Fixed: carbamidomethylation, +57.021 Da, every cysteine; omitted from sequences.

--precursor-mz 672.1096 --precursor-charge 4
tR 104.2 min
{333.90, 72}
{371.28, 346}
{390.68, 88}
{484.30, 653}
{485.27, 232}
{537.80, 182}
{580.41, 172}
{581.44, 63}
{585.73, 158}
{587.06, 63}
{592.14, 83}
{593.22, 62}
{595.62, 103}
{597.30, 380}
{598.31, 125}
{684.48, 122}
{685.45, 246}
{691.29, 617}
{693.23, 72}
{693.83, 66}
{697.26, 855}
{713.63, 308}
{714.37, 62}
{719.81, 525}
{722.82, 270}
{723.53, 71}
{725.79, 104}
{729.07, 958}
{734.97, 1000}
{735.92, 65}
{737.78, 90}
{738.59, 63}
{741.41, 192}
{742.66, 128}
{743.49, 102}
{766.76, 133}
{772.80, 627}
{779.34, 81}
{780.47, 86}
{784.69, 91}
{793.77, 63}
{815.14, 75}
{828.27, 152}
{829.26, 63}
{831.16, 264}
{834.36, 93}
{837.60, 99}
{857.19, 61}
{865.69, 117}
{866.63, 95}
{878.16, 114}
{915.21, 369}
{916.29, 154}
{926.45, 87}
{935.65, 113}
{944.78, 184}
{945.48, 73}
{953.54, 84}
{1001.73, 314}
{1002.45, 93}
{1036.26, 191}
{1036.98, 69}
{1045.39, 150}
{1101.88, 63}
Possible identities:
1. YGLIHEDGHHLLVTSGTGNSILPVR	99%
Formula: C119H189N35O36
Monoisotopic mass: 2684.4034 Da
Error: +2.2 ppm
Share of listed intensity explained: 44%
Cleavages seen: 8 of 24
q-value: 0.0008
Taxon: Bdellovibrio bacteriovorus
Order not shown by the fragments: Y1-L12, V13-T14, S15-G16, T17-G18, P23-R25
Ion assignments: y3+ = 371.28, y4+ = 484.30, y4+ isotope = 485.27, b10++ or y5-NH3+ = 580.41, y5+ = 597.30, y5+ isotope = 598.31, y6+ = 684.48, b12++ = 693.23, b20+++ = 697.26, b21+++ = 734.97, b22+++ = 772.80, y7-H2O+ = 780.47, b14++ = 793.77, b16++ = 865.69, b18-H2O++ = 935.65, b18++ = 944.78, b19++ = 1001.73, b20++ = 1045.39, b21++ = 1101.88

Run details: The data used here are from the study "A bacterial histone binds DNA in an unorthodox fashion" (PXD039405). The sample: organism: Bdellovibrio bacteriovorus; material: cells; extract: sucrose gradient top fraction (soluble cytosolic proteins); method: LTQ Orbitrap Velos, CID, 120 min stepped gradient. The digestion used trypsin. Spectra were acquired by CID fragmentation. Fragment m/z values are accurate only to about 0.5.